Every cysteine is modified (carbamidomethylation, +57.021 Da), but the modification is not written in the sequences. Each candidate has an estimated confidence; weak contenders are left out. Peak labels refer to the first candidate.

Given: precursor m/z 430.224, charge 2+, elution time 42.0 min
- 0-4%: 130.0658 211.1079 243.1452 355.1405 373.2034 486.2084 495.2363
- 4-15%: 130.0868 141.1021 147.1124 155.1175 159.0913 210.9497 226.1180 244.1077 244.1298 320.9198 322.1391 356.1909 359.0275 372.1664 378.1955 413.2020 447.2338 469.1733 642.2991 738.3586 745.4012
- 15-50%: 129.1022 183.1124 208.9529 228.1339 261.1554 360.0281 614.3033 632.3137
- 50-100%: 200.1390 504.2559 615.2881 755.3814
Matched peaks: y1 = 147.1124 | y2 = 261.1554 | y3 = 447.2338 | y4 = 504.2559 | y5 = 632.3137 | y6 = 745.4012 | y6++ = 373.2034 | b2 = 228.1339 | b3 = 356.1909 | y1-H2O = 129.1022 | y1-NH3 = 130.0868 | y2-H2O = 243.1452 | y2-NH3 = 244.1298 | y5-NH3 = 615.2881 | b2-NH3 = 211.1079 | a2 = 200.1390 | internal GW = 244.1077 | internal QGW = 372.1664 | internal QGWN = 486.2084 | immonium W = 159.0913
Sequences that fit: {"NLQGWNK": "99%"}
Share of listed intensity explained: 62% | Backbone bonds with an ion: 6 of 6 | Protein: UMP-CMP kinase (CMPK1, P30085) | Taxon: Homo sapiens | Order not fixed by the main ion series: none

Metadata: Sampled organism(s): Homo sapiens. Fragmentation technique: HCD.